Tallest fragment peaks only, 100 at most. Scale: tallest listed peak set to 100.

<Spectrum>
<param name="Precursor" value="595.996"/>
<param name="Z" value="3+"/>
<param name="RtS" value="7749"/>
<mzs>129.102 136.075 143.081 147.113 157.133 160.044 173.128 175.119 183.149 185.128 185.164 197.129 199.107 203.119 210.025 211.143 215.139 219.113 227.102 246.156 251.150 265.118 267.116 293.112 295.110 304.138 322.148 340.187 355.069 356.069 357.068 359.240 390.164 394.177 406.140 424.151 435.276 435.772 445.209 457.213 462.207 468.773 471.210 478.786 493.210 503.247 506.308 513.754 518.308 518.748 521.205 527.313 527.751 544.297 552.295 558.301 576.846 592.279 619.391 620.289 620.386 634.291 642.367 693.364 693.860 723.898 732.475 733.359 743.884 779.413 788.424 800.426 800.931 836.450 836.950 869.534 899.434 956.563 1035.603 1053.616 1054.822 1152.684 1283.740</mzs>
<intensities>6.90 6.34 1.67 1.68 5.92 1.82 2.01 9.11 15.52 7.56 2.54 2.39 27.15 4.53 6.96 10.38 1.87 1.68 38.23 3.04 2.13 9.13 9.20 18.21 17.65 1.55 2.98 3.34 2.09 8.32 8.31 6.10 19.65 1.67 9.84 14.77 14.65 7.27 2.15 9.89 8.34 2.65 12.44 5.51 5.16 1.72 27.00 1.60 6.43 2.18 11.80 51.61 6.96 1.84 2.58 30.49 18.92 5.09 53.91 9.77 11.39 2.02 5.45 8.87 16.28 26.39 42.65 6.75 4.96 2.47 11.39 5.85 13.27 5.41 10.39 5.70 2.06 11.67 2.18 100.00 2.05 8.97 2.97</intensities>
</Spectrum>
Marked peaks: 1053.616 y9, 619.391 y5, 527.313 y9^2+, 732.475 y6, 227.102 internal-PE, 558.301 y14^3+, 199.107 internal-PE-CO, 506.308 y4, 723.898 y12^2+, 390.164 internal-PEY, 576.846 y10^2+, 293.112 internal-EY, 295.110 internal-YM, 183.149 a2, 424.151 internal-EYM, 435.276 y7^2+, 521.205 internal-PEYM, 956.563 y8, 788.424 y13^2+, 836.950 y14^2+, 211.143 b2, 406.140 internal-EYM-H2O, 267.116 internal-YM-CO, 265.118 internal-EY-CO, 175.119 y1, 1152.684 y10, 185.128 internal-LA, 527.751 b9^2+, 733.359 b6, 518.308 y9-H2O^2+, 136.075 immonium Y, 359.240 y3, 157.133 internal-LA-CO, 869.534 y7, 478.786 y8^2+, 642.367 y11^2+, 340.187 b3, 246.156 y2, 322.148 internal-PSH, 1283.740 y11, 779.413 y13-H2O^2+, 197.129 internal-VP, 518.748 b9-H2O^2+, 1035.603 y9-H2O, 251.150 internal-HL, 899.434 b8-H2O, 634.291 b5, 503.247 b4, 394.177 internal-YMV, 304.138 internal-PSH-H2O
Match: LPEYMVPSHLLFLAR (0.99)
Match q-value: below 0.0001 | Observed mass: 1784.966 Da | Residues whose order the peaks leave open: none

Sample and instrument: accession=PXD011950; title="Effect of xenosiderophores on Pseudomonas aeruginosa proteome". Species sampled: Pseudomonas aeruginosa PAO1. Cells lysed by sonication; protein precipitated with ammonium acetate in methanol, reduced, alkylated and digested with trypsin; nanoLC-MS/MS on an EASY-nLC 1000 with a Q Exactive Plus, label-free shotgun proteomics. Recorded for this sample: strain: PAO1; material: cell lysate; medium: iron-starvation medium. The proteins underwent trypsin digestion.